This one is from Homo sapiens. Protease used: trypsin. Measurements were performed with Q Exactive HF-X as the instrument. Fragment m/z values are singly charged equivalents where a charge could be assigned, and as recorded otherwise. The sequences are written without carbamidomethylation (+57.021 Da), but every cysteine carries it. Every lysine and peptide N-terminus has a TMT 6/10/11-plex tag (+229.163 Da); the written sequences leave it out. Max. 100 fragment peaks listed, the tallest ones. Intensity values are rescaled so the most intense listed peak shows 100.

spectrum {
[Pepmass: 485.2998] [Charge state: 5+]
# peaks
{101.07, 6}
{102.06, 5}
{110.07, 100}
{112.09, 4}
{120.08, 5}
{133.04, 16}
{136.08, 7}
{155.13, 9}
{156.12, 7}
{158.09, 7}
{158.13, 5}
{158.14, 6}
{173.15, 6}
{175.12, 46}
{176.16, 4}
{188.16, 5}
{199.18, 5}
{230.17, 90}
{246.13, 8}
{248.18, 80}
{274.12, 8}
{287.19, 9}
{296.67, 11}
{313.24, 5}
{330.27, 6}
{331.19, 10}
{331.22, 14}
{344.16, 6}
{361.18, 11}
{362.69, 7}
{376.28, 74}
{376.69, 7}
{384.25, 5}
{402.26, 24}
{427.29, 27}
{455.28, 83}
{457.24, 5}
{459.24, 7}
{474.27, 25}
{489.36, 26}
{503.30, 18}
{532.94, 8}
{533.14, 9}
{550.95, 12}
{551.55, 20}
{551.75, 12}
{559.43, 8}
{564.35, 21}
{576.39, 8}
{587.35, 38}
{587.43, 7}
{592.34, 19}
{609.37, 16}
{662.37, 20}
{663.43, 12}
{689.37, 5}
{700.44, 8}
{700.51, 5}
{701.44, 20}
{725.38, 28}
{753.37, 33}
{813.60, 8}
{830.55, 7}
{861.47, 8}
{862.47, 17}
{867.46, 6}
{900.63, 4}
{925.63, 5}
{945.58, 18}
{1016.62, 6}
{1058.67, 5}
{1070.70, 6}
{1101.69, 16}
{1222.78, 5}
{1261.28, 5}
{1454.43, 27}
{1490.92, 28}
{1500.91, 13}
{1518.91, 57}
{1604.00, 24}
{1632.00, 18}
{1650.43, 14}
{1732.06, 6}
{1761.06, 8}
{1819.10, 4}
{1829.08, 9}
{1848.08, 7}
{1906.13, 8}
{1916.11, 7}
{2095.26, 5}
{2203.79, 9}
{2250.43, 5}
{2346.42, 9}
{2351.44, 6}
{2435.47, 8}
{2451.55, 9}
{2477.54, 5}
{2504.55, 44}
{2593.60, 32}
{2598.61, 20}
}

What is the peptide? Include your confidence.
TATADDKKLQSSLK 99%

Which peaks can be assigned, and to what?
| m/z | ion |
|---|---|
| 230.17 | intact tag |
| 376.28 | y1 |
| 1518.91 | b8 |
| 587.35 | b10^3 |
| 1490.92 | a8 |
| 489.36 | y2 |
| 402.26 | b2 |
| 1604.00 | a9 |
| 1632.00 | b9 |
| 503.30 | b3 |
| 945.58 | int DDKK |
| 331.22 | b1 |
| 1500.91 | b8-H2O |
| 663.43 | y4 |
| 1829.08 | b11-H2O |
| 576.39 | y3 |
| 830.55 | int DKK |
| 1916.11 | b12-H2O |
| 101.07 | immonium Q |
| 384.25 | b2-H2O |
| 689.37 | b5 |